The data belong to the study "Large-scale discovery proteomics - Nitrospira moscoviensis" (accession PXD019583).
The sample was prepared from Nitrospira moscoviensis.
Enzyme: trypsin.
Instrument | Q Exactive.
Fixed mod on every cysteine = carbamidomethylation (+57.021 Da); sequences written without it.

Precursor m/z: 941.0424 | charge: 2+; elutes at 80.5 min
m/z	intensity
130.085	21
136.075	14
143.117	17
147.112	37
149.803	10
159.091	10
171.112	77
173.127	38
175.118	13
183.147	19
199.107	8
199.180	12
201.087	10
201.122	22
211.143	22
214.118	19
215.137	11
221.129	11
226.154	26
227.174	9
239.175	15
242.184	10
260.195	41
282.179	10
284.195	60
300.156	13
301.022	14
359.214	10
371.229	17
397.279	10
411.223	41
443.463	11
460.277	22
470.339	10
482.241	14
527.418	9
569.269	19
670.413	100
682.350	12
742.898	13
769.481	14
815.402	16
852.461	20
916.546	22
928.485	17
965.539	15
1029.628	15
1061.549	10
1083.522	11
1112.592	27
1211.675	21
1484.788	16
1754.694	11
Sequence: AVILSSGSHLFVPLAELK
Confidence: firm
Formula: C88H145N21O24 | Precursor error: -3.7 ppm | Intensity explained: 71% | Bonds covered: 10 of 17 | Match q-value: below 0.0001 | Protein: Sigma-54 dependent transcriptional regulator (NITMOv2_0015, A0A0K2G6I8) | Species: Nitrospira moscoviensis | Measured neutral mass: 1880.070 Da | Order not shown by the fragments: A1-V2, S5-H9, P13-L14, A15-E16
Peak labels:
y1-NH3	130.09
a2	143.12
y1	147.11
b2	171.11
int(LS-CO)	173.13
int(PL-CO)	183.15
int(IL-CO)	199.18
int(AE)	201.09
int(LS)	201.12
int(PL)	211.14
int(IL)	227.17
y2-H2O	242.18
y2	260.20
int(PLA)	282.18
b3	284.20
y3-H2O	371.23
b4	397.28
int(PLAE)	411.22
y4	460.28
y6	670.41
y14²⁺	742.90
y7	769.48
b9	852.46
y8	916.55
b10	965.54
y9	1029.63
b11	1112.59
b12	1211.68
y14	1484.79